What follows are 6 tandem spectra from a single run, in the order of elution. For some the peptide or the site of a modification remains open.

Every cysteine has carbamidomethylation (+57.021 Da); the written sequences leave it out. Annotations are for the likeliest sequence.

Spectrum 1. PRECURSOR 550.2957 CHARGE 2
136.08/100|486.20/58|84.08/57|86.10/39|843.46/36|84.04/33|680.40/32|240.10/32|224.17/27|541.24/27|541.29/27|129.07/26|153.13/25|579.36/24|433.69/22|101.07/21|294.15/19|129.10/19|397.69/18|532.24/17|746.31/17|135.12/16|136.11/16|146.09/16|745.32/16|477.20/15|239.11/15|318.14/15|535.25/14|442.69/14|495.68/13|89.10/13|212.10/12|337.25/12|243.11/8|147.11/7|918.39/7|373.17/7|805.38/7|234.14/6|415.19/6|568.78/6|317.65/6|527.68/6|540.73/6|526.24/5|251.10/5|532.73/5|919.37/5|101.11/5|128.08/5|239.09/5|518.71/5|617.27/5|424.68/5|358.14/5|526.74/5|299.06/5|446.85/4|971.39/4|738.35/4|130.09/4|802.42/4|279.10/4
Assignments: 84.04 [imm(Q-NH3)]; 86.10 [imm(L/I)]; 101.07 [a1]; 135.12 [y1-H2O]; 136.08 [imm(Y)]; 136.11 [y1-NH3]; 153.13 [y1]; 224.17 [y2]; 239.11 [b2-H2O]; 240.10 [b2-NH3]; 243.11 [int(NQ)]; 337.25 [y3]; 541.29 [p-H2O++]; 579.36 [y5]; 617.27 [b5-H2O]; 680.40 [y6]; 745.32 [b6-H2O]; 746.31 [b6-NH3]; 843.46 [y7]
Rank 1: QQYTNQLAK(+6)
Estimated confidence: 0.99
Lower-ranked matches: none close
Calculated monoisotopic mass: 1098.5765 Da
Precursor error: +0.3 ppm
Share of listed intensity explained: 49%

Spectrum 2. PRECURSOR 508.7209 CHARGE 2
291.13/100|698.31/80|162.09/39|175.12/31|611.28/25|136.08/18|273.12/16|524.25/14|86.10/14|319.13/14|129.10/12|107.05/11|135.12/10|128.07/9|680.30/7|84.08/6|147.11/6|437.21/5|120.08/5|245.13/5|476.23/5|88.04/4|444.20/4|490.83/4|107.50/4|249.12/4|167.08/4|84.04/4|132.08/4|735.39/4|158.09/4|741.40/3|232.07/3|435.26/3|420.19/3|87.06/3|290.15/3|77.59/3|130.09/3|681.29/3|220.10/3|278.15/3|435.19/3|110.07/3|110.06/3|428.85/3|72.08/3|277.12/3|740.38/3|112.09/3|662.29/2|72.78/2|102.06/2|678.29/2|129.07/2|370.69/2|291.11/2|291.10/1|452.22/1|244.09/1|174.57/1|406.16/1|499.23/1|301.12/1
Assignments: 84.04 [imm(E-H2O)]; 88.04 [imm(D)]; 102.06 [imm(E)]; 112.09 [imm(R-NH3)]; 120.08 [imm(F)]; 128.07 [a1]; 136.08 [imm(Y)]; 158.09 [y1-NH3]; 175.12 [y1]; 273.12 [y2-NH3]; 290.15 [y2]; 291.13 [a2]; 301.12 [b2-H2O]; 319.13 [b2]; 406.16 [b3]; 420.19 [y3-NH3]; 437.21 [y3]; 524.25 [y4]; 611.28 [y5]; 680.30 [y6-H2O]; 681.29 [y6-NH3]; 698.31 [y6]
Rank 1: (+26)-EYSSSFDR
Estimated confidence: 0.80
Lower-ranked matches: none close

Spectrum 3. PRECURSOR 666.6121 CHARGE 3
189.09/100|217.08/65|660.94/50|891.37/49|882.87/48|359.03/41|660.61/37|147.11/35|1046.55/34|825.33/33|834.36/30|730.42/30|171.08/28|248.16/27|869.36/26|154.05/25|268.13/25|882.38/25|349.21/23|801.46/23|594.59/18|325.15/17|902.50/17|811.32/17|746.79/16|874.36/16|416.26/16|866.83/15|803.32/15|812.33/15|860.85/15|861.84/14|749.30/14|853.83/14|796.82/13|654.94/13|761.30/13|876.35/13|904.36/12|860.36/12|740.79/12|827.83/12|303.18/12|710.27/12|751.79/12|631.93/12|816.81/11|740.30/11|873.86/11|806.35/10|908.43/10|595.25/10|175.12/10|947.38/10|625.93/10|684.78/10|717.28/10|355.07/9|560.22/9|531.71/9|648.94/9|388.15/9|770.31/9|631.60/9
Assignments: 147.11 [y1]; 189.09 [a2]; 217.08 [b2]; 248.16 [y2]; 349.21 [y3]; 388.15 [b4]; 594.59 [y17+++]; 660.61 [p-H2O+++]; 660.94 [p-NH3+++]; 740.30 [y14-H2O++]; 740.79 [y14-NH3++]; 749.30 [y14++]; 834.36 [y16++]; 882.38 [y17-H2O++]; 882.87 [y17-NH3++]; 891.37 [y17++]; 908.43 [y9]; 947.38 [y18-NH3++]
Rank 1: SENGLEFTSSGSANTETTK and a calcium ion in place of two protons (+37.947 Da), position not fixed by the fragments
Estimated confidence: 0.40
Lower-ranked matches: none close

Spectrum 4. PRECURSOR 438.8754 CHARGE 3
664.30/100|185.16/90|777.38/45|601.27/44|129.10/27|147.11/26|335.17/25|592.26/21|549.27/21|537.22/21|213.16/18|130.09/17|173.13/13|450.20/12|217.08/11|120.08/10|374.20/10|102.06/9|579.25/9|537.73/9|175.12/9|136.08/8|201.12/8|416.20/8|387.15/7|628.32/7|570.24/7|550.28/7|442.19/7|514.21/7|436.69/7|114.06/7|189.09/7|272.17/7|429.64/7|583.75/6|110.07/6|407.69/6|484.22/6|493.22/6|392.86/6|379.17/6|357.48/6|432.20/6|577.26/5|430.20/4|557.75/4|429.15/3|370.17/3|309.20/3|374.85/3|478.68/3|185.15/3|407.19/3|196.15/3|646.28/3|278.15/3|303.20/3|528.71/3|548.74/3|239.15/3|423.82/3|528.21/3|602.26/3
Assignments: 102.06 [imm(E)]; 129.10 [y1-H2O]; 130.09 [y1-NH3]; 147.11 [y1]; 173.13 [a2]; 201.12 [b2]; 303.20 [y3]; 370.17 [y7-H2O++]; 379.17 [y7++]; 436.69 [y8++]; 484.22 [y9-H2O++]; 548.74 [y10-H2O++]; 557.75 [y10++]; 592.26 [y11-H2O++]; 601.27 [y11++]
Rank 1: LSEIDVSTEGVK and a calcium ion in place of two protons (+37.947 Da), position not fixed by the fragments
Estimated confidence: 0.90
Lower-ranked matches: none close

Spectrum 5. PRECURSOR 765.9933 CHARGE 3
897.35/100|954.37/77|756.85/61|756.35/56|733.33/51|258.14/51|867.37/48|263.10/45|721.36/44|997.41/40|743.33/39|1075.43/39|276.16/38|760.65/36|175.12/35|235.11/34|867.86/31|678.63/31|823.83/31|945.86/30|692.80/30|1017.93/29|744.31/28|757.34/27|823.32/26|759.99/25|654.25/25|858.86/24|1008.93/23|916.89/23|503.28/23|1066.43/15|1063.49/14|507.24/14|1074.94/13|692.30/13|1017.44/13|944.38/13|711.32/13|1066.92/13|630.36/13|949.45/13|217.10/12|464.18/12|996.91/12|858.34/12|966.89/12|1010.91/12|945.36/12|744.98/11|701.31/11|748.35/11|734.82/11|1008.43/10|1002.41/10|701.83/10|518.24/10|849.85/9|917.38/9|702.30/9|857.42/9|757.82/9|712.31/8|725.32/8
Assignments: 235.11 [a2]; 258.14 [y2-H2O]; 263.10 [b2]; 276.16 [y2]; 464.18 [b4]; 503.28 [y4]; 678.63 [y20+++]; 759.99 [p-H2O+++]; 858.86 [y17-NH3++]; 867.37 [y17++]; 916.89 [y18++]; 1008.43 [y20-H2O++]; 1008.93 [y20-NH3++]; 1017.44 [y20++]; 1066.43 [y10-NH3]; 1074.94 [y21++]
Rank 1: FDSNVSGQSSFGTSPAADNIEK with a calcium ion in place of two protons (+37.947 Da) (unlocalised)
Estimated confidence: 0.40
Lower-ranked matches: none close

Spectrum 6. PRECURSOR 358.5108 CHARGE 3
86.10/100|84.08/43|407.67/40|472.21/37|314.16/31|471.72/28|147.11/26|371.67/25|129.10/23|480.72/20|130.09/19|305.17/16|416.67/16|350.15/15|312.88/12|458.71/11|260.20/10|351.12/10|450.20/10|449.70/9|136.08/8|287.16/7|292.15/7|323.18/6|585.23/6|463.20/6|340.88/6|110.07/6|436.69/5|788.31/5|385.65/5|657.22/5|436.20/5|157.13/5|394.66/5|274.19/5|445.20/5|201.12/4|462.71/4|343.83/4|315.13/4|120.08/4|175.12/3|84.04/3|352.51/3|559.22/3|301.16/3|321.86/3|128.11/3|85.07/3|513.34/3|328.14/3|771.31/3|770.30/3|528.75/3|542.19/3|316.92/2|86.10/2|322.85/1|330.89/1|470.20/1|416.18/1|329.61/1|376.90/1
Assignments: 84.08 [imm(K-NH3)]; 86.10 [imm(L/I)]; 120.08 [imm(F)]; 129.10 [y1-H2O]; 130.09 [y1-NH3]; 147.11 [y1]; 157.13 [a2]; 260.20 [y2]; 315.13 [y5++]; 352.51 [p-H2O+++]; 436.20 [y7-H2O++]; 436.69 [y7-NH3++]; 445.20 [y7++]; 471.72 [y8-H2O++]; 472.21 [y8-NH3++]; 480.72 [y8++]
Rank 1: LAIFTDDIK and a potassium ion in place of a proton (+37.956 Da), position not fixed by the fragments
Estimated confidence: 0.90
Lower-ranked matches: none close

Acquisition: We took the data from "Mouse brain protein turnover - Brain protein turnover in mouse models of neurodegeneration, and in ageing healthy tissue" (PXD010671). Biological source: Mus musculus. The sample: medium: heavy lysine (13C6-lysine) diet. Cleaved with trypsin. Measured on Q Exactive (HCD).